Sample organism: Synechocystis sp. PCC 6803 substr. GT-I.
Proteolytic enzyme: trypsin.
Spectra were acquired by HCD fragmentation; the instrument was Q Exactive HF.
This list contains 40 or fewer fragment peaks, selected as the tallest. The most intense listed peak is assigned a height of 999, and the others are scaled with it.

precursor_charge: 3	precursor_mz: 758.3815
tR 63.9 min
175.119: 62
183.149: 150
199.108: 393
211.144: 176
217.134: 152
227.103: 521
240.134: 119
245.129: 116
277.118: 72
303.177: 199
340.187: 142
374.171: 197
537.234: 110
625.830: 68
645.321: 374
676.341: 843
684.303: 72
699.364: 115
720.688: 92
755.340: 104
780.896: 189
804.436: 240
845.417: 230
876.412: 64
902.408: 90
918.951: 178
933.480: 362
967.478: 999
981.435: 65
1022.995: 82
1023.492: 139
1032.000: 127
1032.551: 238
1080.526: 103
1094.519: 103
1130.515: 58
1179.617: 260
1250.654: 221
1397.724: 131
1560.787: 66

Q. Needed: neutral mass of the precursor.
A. 2272.123 Da; that is (m/z − 1.00728) times 3.

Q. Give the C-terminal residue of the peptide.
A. Arginine (R).

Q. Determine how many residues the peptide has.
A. A total of 18 residues.

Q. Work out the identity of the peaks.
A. 175.119 = y1 +R, 303.177 = y2 +Q, 676.341 = y5 +PFE, 804.436 = y6 +K, 933.480 = y7 +E, 1032.551 = y8 +V, 1179.617 = y9 +F, 1250.654 = y10 +A, 625.830 = y10²⁺, 1397.724 = y11 +F, 699.364 = y11²⁺, 1560.787 = y12 +Y, 780.896 = y12²⁺, 845.417 = y13²⁺ +E, 918.951 = y14²⁺ +F, 967.478 = y15²⁺ +P, 645.321 = y15³⁺, 1032.000 = y16²⁺ +E, 1080.526 = y17²⁺ +P, 720.688 = y17³⁺, 211.144 = b2 +IP, 340.187 = b3 +E, 876.412 = b7, 1023.492 = b8 +F, 1094.519 = b9 +A, 1022.995 = y16-H2O²⁺, 183.149 = a2, 199.108 = int(PE-CO), 217.134 = int(PF-CO), 227.103 = int(PE), 245.129 = int(PF), 277.118 = int(FE), 374.171 = int(EPF), 537.234 = int(PFEY), 684.303 = int(PFEYF), 755.340 = int(PFEYFA)

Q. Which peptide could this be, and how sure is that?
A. IPEPFEYFAFVEKPFEQR
ID confidence: high, 99%
Alternative assignments: n/a